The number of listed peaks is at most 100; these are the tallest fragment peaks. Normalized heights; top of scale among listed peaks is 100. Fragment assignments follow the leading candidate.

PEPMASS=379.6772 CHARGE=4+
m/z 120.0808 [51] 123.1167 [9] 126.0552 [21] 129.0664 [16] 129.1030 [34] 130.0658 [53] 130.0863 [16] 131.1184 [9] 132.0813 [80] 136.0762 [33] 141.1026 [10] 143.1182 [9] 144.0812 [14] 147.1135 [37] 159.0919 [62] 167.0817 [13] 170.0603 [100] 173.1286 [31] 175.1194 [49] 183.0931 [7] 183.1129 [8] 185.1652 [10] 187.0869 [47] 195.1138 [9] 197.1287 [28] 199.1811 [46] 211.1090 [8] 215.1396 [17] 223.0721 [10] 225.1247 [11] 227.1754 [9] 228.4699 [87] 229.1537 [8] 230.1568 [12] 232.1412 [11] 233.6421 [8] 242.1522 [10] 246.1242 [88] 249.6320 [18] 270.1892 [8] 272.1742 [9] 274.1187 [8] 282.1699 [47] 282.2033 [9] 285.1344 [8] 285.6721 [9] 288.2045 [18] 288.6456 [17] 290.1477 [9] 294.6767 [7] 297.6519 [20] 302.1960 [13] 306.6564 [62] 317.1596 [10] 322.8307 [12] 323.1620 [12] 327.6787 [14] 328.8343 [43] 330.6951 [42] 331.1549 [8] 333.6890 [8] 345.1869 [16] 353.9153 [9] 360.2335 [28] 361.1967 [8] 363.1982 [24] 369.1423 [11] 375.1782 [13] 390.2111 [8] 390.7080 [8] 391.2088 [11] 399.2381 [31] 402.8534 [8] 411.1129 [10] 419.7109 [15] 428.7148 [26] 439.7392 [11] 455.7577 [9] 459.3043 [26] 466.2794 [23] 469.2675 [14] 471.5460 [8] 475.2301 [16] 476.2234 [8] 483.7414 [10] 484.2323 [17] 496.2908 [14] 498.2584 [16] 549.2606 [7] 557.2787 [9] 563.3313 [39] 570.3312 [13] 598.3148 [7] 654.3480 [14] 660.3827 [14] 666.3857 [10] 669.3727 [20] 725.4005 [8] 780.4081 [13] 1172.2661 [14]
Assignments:
mz,ion
147.11,y1
360.23,y3
459.30,y4
230.16,y4²⁺
306.66,y5²⁺
725.40,y6
363.20,y6²⁺
428.71,y7²⁺
328.83,y8³⁺
557.28,y9²⁺
274.12,b2
129.10,y1-H2O
130.09,y1-NH3
297.65,y5-H2O²⁺
419.71,y7-H2O²⁺
483.74,y8-H2O²⁺
484.23,y8-NH3²⁺
246.12,a2
375.18,p-H2O⁴⁺
159.09,immonium W
Interpretation: SWEEQMIEVGRK, carrying an aluminium ion in place of three protons (+23.958 Da) at an undetermined site, probability 90%
From protein: Transcription factor A, mitochondrial (TFAM, Q00059); Protein positions: 217-228; Organism: Homo sapiens

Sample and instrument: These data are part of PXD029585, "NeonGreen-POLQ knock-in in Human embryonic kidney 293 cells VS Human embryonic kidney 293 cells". This one is from Homo sapiens. Conditions of this sample: strain: HEK-293T; material: nuclear extract; extract: mNeonGreen-Trap immunoprecipitation. Proteins were cut into peptides with trypsin. These are HCD spectra acquired on Orbitrap Exploris 480.